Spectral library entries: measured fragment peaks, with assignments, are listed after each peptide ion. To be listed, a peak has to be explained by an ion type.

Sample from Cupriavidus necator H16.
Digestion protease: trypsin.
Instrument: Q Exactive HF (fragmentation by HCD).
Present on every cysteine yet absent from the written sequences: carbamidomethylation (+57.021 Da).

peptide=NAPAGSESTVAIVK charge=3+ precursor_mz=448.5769
[
102.055   38 = Imm-E
129.102   16 = y1-H2O
130.087   12 = y1-NH3
147.113   30 = y1
158.092   100 = a2
186.087   42 = b2
226.119   19 = int. PAG
246.181   37 = y2
272.161   9 = int. TVA
284.197   11 = int. VAI
313.150   14 = int. PAGS
359.193   11 = int. STVA
359.266   16 = y3
430.302   56 = y4
442.193   14 = int. PAGSE
529.371   37 = y5
579.823   12 = y12++
630.419   28 = y6
717.451   39 = y7
990.546   13 = y10
]
Chance of being right: 0.99

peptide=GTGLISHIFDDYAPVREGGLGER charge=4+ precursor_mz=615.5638
[
171.113   5 = int. GL
175.119   16 = y1
198.087   21 = b3-H2O
201.123   4 = int. IS
216.098   4 = b3
223.155   4 = int. HI-CO
225.098   20 = int. SH
251.150   7 = int. HI
263.103   4 = int. FD
284.197   4 = int. GLI
301.187   14 = a4
320.172   6 = int. ISH-H2O
324.677   7 = b7-H2O++
329.182   8 = b4
338.182   23 = int. ISH
357.196   12 = y10+++
451.266   6 = int. LISH
486.765   5 = y9++
526.778   5 = y10-NH3++
535.291   91 = y10++
570.810   42 = y11++
588.309   4 = y6
611.312   11 = precursor-NH3++++
611.561   7 = precursor-NH3++++ iso1
644.318   23 = y17+++
644.653   30 = y17+++ iso1
648.344   5 = b7-H2O
652.341   53 = y12++
673.329   35 = y18+++
709.854   32 = y13++
711.023   23 = y19+++
748.719   7 = y20+++
767.368   41 = y14++
767.726   57 = y21+++
840.902   100 = y15++
888.440   4 = y16-H2O++
897.444   67 = y16++
965.974   15 = y17++
966.476   20 = y17++ iso1
1009.490   27 = y18++
1052.551   5 = y10-NH3
1066.031   4 = y19++
1156.561   8 = b11
]
Chance of being right: 0.99

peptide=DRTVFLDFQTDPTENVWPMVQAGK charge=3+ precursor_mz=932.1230
[
199.108   6 = int. PT
204.135   7 = y2
229.101   5 = int. PM
244.093   4 = int. EN
275.172   9 = y3
276.134   6 = int. FQ
310.140   6 = int. PTE-H2O
327.129   3 = int. QTD-H2O
328.150   4 = int. PTE
328.169   4 = int. PMV
345.141   4 = int. QTD
365.700   6 = y7++
385.220   5 = y4-H2O
386.202   7 = y4-NH3
391.161   3 = int. DFQ
403.230   17 = y4
442.194   15 = int. QTDP
450.227   4 = y8-NH3++
456.227   7 = int. PMVQ
458.740   4 = y8++
472.252   10 = b4
502.300   11 = y5
527.265   6 = int. PMVQA
541.262   13 = int. PTENV
619.321   13 = b5
633.340   5 = y6
720.361   4 = y13-NH3++
727.341   4 = int. PTENVW
728.867   8 = y13++
729.369   9 = y13++ iso1
730.392   100 = y7
847.431   42 = b7
881.408   3 = b15-H2O++
899.448   5 = y8-NH3
916.472   71 = y8
939.948   11 = b16++
994.499   17 = b8
1015.544   9 = y9
1032.985   4 = b17++
1122.559   17 = b9
1129.585   14 = y10
1223.609   12 = b10
1258.629   6 = y11
1320.620   5 = b11-H2O
1321.618   5 = b11-NH3
1338.634   75 = b11
1359.677   3 = y12
1360.670   4 = y12 iso1
1439.701   4 = y13-NH3
1456.726   15 = y13
1536.732   3 = b13
1665.781   4 = b14
1666.784   4 = b14 iso1
1779.821   4 = b15
1850.884   3 = a16
1878.889   6 = b16
2064.967   4 = b17
]
Chance of being right: 0.99

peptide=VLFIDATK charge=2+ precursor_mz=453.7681
[
72.082   86 = Imm-V
74.061   1 = Imm-T
84.081   4 = Imm-K-NH3
86.097   75 = Imm-L/I
88.040   1 = Imm-D
120.081   25 = Imm-F
129.102   6 = y1-H2O
130.087   2 = y1-NH3
147.113   6 = y1
185.165   100 = a2
187.071   1 = int. DA
201.124   1 = int. ID-CO
213.160   34 = b2
229.118   1 = int. ID
230.150   2 = y2-H2O
233.165   14 = int. LF-CO
248.161   10 = y2
261.160   7 = int. LF
288.119   2 = int. DAT
300.155   2 = int. IDA
301.187   1 = y3-H2O
319.198   12 = y3
347.692   2 = y6++
360.228   1 = b3
376.187   8 = int. FID
404.234   1 = y7++
416.214   2 = y4-H2O
434.225   19 = y4
447.223   4 = int. FIDA
547.309   17 = y5
676.367   2 = y6-H2O
694.377   47 = y6
807.462   5 = y7
]
Chance of being right: 0.99